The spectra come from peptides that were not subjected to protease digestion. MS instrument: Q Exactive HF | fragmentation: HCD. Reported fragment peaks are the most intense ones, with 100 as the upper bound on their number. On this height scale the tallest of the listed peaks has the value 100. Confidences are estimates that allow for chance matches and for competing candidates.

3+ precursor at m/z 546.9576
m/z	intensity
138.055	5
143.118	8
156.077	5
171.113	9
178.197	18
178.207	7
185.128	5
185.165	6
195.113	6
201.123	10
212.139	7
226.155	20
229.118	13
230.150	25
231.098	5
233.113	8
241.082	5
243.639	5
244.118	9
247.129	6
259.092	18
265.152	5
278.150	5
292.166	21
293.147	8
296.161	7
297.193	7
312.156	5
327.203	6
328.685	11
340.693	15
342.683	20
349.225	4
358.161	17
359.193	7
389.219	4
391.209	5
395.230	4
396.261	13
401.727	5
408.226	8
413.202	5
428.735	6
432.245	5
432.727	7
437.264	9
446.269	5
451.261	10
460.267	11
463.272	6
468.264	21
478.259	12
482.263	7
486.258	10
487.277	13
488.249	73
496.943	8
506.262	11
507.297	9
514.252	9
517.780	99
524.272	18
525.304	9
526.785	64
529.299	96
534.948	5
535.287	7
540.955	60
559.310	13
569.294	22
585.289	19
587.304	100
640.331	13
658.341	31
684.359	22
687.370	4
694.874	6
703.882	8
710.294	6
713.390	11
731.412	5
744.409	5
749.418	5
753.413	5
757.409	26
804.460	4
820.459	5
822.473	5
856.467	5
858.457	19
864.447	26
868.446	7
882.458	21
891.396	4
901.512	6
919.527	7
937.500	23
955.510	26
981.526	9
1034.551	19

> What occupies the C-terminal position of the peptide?
D = aspartate.

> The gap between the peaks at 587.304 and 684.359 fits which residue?
Delta = 97.055; match: proline (P) (residue mass 97.053).

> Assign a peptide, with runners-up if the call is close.
TKEEVPPTVEPKAVD (firm)

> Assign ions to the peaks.
mz,ion
143.118,int. AV-CO
171.113,int. AV
195.113,int. PP
201.123,int. TV
212.139,b2-H2O
226.155,int. PK
229.118,int. EV
230.150,b2
231.098,int. EE-CO
233.113,y2
241.082,int. EE-H2O
259.092,int. EE
265.152,y5++
278.150,int. PPT-H2O
296.161,int. PPT
297.193,int. PKA
342.683,b6++
358.161,int. EEV
359.193,b3
391.209,b7++
395.230,int. VPPT
396.261,int. PKAV
432.245,y4
432.727,b8-H2O++
478.259,y9++
482.263,b9-H2O++
486.258,int. KEEV
517.780,y10-H2O++
524.272,int. PPTVE
526.785,y10++
529.299,y5
540.955,p-H2O+++
559.310,a5
569.294,b5-H2O
587.304,b5
640.331,y6-H2O
658.341,y6
684.359,b6
694.874,b13-H2O++
703.882,b13++
744.409,b14-H2O++
753.413,b14++
757.409,y7
858.457,y8
864.447,b8-H2O
882.458,b8
937.500,y9-H2O
955.510,y9
981.526,b9
1034.551,y10-H2O

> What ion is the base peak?
The peak at m/z 587.304 is assigned to b5, which represents the first 5 residues (TKEEV), charge 1+.

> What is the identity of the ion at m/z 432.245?
The signal at m/z 432.245 is annotated y4: the last 4 residues (KAVD), charge 1+.

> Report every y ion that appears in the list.
y2, y4, y5, y6, y7, y8, y9 and y10.